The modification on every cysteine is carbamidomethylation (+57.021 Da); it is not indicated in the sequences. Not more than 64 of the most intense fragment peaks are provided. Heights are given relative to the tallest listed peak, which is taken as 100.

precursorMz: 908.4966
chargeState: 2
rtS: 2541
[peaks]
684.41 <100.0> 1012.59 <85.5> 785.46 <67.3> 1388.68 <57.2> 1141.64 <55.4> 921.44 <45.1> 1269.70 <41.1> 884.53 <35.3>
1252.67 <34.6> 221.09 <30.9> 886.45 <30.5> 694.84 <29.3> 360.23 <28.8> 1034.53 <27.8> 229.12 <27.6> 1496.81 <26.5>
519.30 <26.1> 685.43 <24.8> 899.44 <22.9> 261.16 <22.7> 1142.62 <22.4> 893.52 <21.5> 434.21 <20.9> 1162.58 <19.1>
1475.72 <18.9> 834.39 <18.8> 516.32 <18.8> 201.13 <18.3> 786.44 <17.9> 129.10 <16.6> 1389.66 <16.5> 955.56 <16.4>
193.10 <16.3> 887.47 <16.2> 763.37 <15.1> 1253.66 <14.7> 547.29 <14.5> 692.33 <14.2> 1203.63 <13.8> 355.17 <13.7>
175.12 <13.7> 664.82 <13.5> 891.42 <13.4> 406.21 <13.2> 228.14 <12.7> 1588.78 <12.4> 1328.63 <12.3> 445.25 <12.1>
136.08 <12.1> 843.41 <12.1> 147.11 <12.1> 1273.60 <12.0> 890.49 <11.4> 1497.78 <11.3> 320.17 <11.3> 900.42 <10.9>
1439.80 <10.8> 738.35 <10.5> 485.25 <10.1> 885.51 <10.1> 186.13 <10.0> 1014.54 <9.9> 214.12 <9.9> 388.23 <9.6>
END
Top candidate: GYVGGIQEGAVTPAGVVNK
Posterior probability: 99%
Modified residues: none
Chemical formula: C80H130N22O26
Precursor error: +14.3 ppm
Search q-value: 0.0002
Neutral mass: 1814.979 Da
Order not fixed by the main ion series: G1-Y2, P13-A14, G15-V16
What each peak is: 147.11 [y_1 +K] | 261.16 [y_2 +N] | 360.23 [y_3 +V] | 516.32 [y_5 +GV] | 684.41 [y_7 +PA] | 785.46 [y_8 +T] | 884.53 [y_9 +V] | 955.56 [y_10 +A] | 1012.59 [y_11 +G] | 1141.64 [y_12 +E] | 1269.70 [y_13 +Q] | 1439.80 [y_15 +GI] | 1496.81 [y_16 +G] | 221.09 [b_2 +GY] | 320.17 [b_3 +V] | 434.21 [b_5 +GG] | 547.29 [b_6 +I] | 129.10 [y_1-H2O] | 1252.67 [y_13-NH3] | 843.41 [b_9-H2O] | 193.10 [a_2] | 406.21 [a_5] | 519.30 [a_6] | 186.13 [int. VN-CO] | 201.13 [int. VT] | 214.12 [int. VN] | 136.08 [immonium Y]

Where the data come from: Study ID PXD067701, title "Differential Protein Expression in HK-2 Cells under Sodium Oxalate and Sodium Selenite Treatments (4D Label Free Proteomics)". Sampled organism(s): Homo sapiens. Conditions of this sample: strain: HK-2; material: cells. The sample was digested using trypsin. Instrument = Q Exactive; fragmentation = HCD.